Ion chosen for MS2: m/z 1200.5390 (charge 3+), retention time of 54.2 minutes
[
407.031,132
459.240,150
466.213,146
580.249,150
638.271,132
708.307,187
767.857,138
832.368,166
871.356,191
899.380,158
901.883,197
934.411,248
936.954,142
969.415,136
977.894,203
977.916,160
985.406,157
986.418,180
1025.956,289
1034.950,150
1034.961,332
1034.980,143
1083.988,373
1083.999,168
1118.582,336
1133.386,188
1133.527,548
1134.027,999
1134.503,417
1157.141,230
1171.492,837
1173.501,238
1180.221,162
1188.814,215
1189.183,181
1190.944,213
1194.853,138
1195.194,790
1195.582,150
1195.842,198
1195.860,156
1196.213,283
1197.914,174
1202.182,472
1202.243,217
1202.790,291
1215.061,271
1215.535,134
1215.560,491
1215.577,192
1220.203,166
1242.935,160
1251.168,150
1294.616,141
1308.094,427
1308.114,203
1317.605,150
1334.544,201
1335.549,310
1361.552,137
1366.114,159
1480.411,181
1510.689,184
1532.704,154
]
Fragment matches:
466.213 → y4
580.249 → y5 +N
708.307 → y6 +Q
871.356 → y7 +Y
985.406 → y8 +N
1171.492 → y9 +W
1334.544 → y10 +Y
1532.704 → y12 +VV
934.411 → b18++
977.916 → b19++ +S
1083.988 → b21++ +IV
1133.527 → b22++ +V
1215.061 → b23++ +Y
1308.094 → b24++ +W
1510.689 → b27++ +NYQ
1194.853 → p-NH3+++
986.418 → y8 iso1
1134.027 → b22++ iso1
1215.560 → b23++ iso1
1335.549 → y10 iso1
Rank 1: MYFLTAHHCGM[Oxidation]GTASTAASIVVYWNYQNSTCR (uncertain, 60%); or M[Oxidation]YFLTAHHCGMGTASTAASIVVYWNYQNSTCR (outside chance, 15%); or MYFLTAH[Oxidation]HCGMGTASTAASIVVYWNYQNSTCR (outside chance, 5%); or MYFLTAHH[Oxidation]CGMGTASTAASIVVYWNYQNSTCR (outside chance, 5%)
Protein: Protease 1 (P15636) | Location: 255-286 | Protein's organism: Achromobacter lyticus

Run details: Taxonomy: Candidatus Lokiarchaeum ossiferum. Sample details: material: formaldehyde-crosslinked cell lysate; treatment: anti-Lokiactin antibody pull-down; extract: immunoprecipitation, on-bead digest. The protease used was trypsin. Instrument of acquisition: timsTOF HT.